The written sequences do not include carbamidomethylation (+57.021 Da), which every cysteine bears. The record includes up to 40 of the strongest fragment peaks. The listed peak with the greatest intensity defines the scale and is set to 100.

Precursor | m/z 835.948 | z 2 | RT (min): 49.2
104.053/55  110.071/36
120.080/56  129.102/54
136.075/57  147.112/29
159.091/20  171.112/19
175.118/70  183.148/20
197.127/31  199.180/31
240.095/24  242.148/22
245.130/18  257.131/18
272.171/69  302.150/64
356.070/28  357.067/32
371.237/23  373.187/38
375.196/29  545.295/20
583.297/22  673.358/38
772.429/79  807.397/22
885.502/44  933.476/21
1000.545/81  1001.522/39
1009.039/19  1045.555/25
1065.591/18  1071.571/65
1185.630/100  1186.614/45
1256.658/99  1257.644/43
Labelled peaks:
- immonium M, 104.05
- b2, 171.11
- y1, 175.12
- internal-AVA, 242.15
- internal-ML, 245.13
- b3, 302.15
- internal-GMLA, 373.19
- y3, 375.20
- y5, 545.30
- b6-NH3, 583.30
- y6, 673.36
- y7, 772.43
- y8, 885.50
- y9, 1000.55
- y10, 1071.57
- y11, 1185.63
- y12, 1256.66
Putative peptide: IGMLANADIVQAVAER
Reliability: 0.99
Other candidates: none found
Modifications: none
Elemental formula: C71H123N21O23S
Cleavages seen: 12 of 15
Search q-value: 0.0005

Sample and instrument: Proteins were cut into peptides with trypsin. The mass spectrometer used for acquisition was Q Exactive HF-X.